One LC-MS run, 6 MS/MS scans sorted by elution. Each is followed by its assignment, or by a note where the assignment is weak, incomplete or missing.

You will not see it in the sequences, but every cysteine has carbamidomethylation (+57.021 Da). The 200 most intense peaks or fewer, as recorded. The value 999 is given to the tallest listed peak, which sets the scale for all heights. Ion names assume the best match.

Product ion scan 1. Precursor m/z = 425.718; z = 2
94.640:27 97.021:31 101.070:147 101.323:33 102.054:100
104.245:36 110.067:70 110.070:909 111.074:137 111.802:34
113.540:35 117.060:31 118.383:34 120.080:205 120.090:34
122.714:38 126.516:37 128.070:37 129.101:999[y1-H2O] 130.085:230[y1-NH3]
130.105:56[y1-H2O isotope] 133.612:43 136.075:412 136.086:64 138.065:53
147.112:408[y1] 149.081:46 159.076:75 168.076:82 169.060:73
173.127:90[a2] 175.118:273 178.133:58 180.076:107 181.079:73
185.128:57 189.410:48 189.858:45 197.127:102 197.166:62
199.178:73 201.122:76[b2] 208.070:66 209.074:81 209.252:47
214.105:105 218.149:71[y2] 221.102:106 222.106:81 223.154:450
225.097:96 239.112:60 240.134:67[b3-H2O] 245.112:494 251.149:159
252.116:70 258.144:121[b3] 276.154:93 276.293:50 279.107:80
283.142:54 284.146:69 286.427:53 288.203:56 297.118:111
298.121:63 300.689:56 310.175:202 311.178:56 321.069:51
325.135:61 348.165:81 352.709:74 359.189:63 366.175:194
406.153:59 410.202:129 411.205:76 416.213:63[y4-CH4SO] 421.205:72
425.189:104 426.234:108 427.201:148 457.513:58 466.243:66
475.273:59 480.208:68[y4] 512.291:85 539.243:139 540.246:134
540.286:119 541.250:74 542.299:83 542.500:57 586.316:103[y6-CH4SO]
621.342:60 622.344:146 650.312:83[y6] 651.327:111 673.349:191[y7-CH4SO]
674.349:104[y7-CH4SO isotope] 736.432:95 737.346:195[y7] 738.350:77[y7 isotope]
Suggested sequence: ISGLM(ox)DAK 90%
Molecular formula: C35H63N9O13S | Matched intensity: 25% | Species: Flavobacterium johnsoniae | Observed mass: 849.421 Da

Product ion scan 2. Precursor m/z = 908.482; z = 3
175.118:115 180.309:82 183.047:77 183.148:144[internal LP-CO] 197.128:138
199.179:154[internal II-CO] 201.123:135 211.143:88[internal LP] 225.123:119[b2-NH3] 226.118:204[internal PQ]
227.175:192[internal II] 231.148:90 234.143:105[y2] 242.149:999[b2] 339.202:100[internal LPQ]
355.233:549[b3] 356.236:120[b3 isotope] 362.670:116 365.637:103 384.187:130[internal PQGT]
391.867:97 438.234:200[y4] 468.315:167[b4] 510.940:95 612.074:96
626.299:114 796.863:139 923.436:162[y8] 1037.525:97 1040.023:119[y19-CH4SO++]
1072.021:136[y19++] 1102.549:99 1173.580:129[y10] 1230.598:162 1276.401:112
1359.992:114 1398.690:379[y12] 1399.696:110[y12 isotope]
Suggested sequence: LQIILPQGTM(ox)ITPQHIEENIGFSK 90%
Molecular formula: C122H199N31O37S | Matched intensity: 68% | Species: Flavobacterium johnsoniae | Observed mass: 2722.424 Da

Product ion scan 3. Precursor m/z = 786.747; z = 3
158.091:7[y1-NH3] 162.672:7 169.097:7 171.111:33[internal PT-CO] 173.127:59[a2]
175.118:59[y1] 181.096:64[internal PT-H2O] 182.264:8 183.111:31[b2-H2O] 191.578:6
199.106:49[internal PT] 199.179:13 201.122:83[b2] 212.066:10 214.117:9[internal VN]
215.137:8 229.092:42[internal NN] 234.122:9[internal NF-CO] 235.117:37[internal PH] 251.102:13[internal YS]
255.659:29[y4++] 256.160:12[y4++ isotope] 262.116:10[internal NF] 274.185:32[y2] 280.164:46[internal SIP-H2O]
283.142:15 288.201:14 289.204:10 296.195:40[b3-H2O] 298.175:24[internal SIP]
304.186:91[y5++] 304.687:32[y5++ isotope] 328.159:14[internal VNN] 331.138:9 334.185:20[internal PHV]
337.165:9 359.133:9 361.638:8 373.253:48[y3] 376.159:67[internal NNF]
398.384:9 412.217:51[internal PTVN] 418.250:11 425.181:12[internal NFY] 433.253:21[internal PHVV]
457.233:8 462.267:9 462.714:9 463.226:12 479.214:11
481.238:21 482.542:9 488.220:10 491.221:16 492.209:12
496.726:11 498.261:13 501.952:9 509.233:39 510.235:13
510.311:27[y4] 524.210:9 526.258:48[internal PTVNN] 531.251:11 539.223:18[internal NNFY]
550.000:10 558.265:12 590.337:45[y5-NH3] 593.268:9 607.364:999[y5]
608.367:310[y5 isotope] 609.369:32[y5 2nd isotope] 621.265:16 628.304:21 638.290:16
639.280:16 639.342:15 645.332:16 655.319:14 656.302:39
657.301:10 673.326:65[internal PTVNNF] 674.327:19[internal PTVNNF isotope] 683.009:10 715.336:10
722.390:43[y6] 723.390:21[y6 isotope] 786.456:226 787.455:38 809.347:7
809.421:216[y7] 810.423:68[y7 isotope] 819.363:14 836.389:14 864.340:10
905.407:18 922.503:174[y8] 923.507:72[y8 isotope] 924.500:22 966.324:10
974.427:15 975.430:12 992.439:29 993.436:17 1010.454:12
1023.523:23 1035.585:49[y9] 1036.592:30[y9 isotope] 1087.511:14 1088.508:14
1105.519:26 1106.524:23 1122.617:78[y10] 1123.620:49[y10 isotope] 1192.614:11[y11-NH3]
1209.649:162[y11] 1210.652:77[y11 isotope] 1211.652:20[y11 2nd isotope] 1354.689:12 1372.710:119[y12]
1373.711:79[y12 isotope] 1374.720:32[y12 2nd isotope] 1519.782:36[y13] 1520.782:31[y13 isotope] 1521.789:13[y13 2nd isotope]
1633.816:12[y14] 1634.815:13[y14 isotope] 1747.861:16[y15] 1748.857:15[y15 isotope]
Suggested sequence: LSIPTVNNFYSSLISDPHVVR 99%
Molecular formula: C107H168N28O32 | Matched intensity: 78% | Species: Flavobacterium johnsoniae | Observed mass: 2357.219 Da

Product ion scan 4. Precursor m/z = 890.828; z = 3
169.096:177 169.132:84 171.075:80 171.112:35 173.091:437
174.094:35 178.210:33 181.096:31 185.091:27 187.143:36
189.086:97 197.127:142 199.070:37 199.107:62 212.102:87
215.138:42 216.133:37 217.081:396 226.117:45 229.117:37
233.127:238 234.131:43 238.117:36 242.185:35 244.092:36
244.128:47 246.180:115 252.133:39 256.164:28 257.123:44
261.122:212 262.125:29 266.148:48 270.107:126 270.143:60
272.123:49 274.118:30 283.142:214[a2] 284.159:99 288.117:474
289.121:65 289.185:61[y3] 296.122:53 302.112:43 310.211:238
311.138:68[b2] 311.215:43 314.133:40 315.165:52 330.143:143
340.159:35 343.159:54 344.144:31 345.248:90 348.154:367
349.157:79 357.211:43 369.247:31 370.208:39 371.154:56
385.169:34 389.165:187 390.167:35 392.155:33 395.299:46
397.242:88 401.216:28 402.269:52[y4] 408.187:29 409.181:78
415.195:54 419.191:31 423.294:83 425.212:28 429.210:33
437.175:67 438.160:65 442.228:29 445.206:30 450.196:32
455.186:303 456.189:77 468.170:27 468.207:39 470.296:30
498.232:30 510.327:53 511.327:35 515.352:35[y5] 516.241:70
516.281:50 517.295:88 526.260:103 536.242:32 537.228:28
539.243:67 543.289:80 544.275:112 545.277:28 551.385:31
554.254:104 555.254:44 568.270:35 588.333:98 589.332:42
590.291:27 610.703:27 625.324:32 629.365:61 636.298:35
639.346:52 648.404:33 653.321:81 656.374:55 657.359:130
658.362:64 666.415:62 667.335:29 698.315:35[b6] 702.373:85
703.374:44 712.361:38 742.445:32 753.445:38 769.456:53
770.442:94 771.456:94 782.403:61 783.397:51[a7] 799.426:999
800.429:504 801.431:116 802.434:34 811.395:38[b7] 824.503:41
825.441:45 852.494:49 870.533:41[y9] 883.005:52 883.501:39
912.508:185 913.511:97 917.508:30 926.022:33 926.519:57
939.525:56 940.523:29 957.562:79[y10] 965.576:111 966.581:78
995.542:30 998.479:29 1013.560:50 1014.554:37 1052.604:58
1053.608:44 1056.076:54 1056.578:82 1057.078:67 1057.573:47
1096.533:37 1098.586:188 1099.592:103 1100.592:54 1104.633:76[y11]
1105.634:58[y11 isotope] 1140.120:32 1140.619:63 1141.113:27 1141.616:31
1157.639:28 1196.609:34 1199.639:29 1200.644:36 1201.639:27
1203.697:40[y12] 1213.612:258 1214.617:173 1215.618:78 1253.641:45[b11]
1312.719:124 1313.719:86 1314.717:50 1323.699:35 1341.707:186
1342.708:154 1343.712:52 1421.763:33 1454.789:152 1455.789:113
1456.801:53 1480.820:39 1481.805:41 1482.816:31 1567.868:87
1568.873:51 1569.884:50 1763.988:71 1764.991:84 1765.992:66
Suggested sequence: YFSDKGIKTNVTLVFSVGQAILAAK 90%
Molecular formula: C124H200N30O35 | Matched intensity: 6% | Species: Flavobacterium johnsoniae | Observed mass: 2669.462 Da

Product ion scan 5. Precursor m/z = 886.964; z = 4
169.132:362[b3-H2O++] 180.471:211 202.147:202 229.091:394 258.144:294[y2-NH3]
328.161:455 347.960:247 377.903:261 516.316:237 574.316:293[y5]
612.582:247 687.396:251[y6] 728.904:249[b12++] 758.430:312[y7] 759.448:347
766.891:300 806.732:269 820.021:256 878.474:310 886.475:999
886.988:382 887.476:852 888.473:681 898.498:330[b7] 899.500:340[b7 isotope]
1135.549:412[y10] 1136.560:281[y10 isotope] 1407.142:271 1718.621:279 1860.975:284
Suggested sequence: IKLEDWIYKPGIPSNITPVSSADFDAIDAIQK 60%
Observed mass: 3543.827 Da

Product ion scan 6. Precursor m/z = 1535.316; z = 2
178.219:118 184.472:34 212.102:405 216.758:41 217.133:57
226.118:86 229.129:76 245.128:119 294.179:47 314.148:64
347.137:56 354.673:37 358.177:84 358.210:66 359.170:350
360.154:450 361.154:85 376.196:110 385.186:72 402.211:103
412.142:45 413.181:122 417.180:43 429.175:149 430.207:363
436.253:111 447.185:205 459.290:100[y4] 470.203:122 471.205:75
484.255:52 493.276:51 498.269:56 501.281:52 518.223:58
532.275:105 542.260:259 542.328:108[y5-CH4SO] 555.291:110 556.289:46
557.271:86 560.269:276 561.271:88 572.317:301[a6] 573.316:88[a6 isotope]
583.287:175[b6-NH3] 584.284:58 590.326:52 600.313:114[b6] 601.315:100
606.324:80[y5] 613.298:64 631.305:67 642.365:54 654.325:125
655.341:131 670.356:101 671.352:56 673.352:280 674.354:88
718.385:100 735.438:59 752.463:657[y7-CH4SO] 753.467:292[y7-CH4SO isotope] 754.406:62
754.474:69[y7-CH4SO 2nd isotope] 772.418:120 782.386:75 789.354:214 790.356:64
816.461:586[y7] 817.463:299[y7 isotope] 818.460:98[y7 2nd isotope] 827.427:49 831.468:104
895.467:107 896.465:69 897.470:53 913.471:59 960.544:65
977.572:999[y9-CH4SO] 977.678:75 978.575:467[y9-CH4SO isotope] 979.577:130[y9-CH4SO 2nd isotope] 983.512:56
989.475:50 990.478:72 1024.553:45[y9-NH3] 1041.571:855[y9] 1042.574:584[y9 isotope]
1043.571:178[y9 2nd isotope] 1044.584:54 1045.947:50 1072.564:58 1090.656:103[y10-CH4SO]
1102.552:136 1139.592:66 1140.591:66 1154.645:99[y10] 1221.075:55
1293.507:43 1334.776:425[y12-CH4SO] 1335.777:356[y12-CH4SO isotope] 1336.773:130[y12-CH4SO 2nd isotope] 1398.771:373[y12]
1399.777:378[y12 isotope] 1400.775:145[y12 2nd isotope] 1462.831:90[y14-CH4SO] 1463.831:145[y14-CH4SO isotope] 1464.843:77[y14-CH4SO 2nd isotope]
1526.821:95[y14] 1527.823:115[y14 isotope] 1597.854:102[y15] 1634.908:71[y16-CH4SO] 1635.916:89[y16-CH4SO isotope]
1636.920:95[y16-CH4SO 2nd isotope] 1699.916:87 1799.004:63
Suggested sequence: GLPNFAPFDSIIVTAGAPFIPQPLM(ox)AQLK 90%
Molecular formula: C145H225N33O38S | Matched intensity: 52% | Species: Flavobacterium johnsoniae | Observed mass: 3068.617 Da

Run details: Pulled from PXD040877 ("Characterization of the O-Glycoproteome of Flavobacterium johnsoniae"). Taxon: Flavobacterium johnsoniae UW101. Recorded for this sample: strain: UW101; material: soluble fraction; extract: SDS-PAGE gel bands, trypsin digest. Cleavage enzyme: trypsin. Acquisition instrument: Orbitrap Fusion Lumos.